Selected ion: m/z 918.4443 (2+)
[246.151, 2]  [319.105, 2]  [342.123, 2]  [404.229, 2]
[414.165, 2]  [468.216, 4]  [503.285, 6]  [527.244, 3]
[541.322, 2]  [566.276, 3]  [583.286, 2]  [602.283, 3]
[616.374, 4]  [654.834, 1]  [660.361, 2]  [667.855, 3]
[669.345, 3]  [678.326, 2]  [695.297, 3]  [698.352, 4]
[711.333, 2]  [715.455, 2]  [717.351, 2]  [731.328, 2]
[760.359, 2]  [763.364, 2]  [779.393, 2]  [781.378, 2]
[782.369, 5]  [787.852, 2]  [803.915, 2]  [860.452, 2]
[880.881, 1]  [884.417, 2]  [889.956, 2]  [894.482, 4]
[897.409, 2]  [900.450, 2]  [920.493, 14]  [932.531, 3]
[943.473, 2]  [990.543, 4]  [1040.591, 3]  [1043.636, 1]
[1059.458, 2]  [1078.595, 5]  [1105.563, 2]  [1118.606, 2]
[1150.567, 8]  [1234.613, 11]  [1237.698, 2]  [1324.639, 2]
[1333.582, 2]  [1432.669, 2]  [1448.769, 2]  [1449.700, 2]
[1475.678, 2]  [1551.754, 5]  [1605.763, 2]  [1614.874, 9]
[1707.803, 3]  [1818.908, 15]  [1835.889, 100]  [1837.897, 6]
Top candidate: GGDASTIEC(+71.04)DTVLVATGR
Match confidence: low
Precursor neutral mass: 1834.874 Da
Fragment matches: 404.23 y4, 503.29 y5, 602.28 b7, 616.37 y6, 715.46 y7, 731.33 b8, 803.92 y15++, 889.96 y17++, 1105.56 y10, 1234.61 y11, 1333.58 b13, 1432.67 b14, 1448.77 y13, 1835.89 parent

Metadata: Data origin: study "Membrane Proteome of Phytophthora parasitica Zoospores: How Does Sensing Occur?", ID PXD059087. Sampled organism(s): Phytophthora nicotianae. Sample conditions: material: zoospore flagella membrane fraction; time: zoospore stage; medium: V8 liquid medium, then 2% water agar for 7 days, zoospores released in water; extract: membrane-enriched (Mem-PER), SDS-PAGE gel band in-gel tryptic digest. Peptides were generated by digestion with trypsin. Instrument used: timsTOF Pro.